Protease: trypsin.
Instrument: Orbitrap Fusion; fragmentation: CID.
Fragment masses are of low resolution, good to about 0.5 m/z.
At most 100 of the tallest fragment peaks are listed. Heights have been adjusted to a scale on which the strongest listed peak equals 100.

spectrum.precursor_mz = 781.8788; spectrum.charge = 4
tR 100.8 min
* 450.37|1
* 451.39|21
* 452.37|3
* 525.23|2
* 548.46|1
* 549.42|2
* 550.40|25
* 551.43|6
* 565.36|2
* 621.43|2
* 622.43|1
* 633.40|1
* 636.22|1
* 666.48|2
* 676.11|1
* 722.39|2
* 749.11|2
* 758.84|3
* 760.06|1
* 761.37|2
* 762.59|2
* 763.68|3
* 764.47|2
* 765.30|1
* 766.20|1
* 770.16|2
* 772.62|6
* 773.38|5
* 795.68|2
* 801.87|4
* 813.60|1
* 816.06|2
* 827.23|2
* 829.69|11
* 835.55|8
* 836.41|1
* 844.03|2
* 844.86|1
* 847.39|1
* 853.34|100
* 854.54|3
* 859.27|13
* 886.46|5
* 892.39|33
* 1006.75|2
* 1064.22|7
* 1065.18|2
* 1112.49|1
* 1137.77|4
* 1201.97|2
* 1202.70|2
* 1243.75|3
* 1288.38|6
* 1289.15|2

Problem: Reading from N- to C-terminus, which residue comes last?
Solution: The residue is lysine (K).

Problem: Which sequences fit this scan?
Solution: (tmtpro)-NRPDYVSEEEEDDEDFETAVK(tmtpro) [99%]

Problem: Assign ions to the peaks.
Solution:
451.39 → y1
452.37 → y1 13C
550.40 → y2
551.43 → y2 13C
621.43 → y3
622.43 → y3 13C
1006.75 → b14^2
1064.22 → b15^2
1137.77 → b16^2
1201.97 → b17^2
1288.38 → b19^2

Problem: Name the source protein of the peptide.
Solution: E3 SUMO-protein ligase RanBP2 (RANBP2, P49792), residues 2662 to 2682.

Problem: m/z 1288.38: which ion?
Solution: The peak at m/z 1288.38 comes from b19^2, that is, the first 19 residues (NRPDYVSEEEEDDEDFETA), charge 2+.